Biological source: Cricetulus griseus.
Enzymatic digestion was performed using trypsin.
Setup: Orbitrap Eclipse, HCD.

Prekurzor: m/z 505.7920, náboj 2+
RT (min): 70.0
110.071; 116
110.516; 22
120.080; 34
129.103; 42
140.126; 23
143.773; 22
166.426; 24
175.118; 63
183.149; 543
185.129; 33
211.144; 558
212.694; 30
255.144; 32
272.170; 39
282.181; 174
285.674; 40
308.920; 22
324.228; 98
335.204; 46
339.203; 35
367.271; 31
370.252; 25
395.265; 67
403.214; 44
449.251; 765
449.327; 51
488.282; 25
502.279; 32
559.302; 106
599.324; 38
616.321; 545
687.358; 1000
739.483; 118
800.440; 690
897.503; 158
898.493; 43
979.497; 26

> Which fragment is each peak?
y(1) 175.118
a(2) 183.149
int(LA) 185.129
b(2) 211.144
y(2)-NH3 255.144
y(2) 272.170
int(PLA) 282.181
b(3) 324.228
int(PLAG) 339.203
a(4) 367.271
b(4) 395.265
y(3) 403.214
y(9)++ 449.251
y(4) 502.279
y(5) 559.302
y(6) 616.321
y(7) 687.358
y(8) 800.440
y(9) 897.503

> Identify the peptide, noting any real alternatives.
LPLAGGVMPR (confidence 99%)